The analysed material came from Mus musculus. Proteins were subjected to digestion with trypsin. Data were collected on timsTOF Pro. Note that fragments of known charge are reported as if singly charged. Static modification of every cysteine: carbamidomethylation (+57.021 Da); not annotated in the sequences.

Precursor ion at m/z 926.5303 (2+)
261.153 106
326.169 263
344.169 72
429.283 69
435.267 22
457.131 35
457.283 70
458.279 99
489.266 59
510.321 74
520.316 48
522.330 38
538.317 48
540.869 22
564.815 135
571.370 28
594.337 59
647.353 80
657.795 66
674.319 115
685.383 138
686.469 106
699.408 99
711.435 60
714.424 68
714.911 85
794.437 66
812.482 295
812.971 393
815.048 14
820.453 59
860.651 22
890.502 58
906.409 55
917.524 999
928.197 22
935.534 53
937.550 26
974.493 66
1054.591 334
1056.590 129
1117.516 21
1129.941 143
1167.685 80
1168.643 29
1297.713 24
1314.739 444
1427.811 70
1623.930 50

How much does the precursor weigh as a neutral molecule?
By the relation M = (m/z − 1.00728) × 2, M is 1851.046 Da.

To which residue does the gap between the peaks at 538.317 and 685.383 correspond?
The spacing comes out at 147.066. That corresponds to phenylalanine (F), residue mass 147.068.

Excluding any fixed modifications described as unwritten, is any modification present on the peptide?
No, there is none to report.

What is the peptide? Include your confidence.
EVPVIFIHPLNTGLFR, 99%

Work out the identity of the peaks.
mz,ion
435.267,y3
820.453,y7
917.524,y8
1054.591,y9
1167.685,y10
1314.739,y11
1427.811,y12
714.424,y12^2+
1623.930,y14
812.482,y14^2+
326.169,b3
538.317,b5
685.383,b6
935.534,b8
1297.713,y11-NH3
520.316,b5-H2O
457.283,internal PVIF

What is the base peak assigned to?
Identity of m/z 917.524: y8 - the last 8 residues (PLNTGLFR), charge 1+.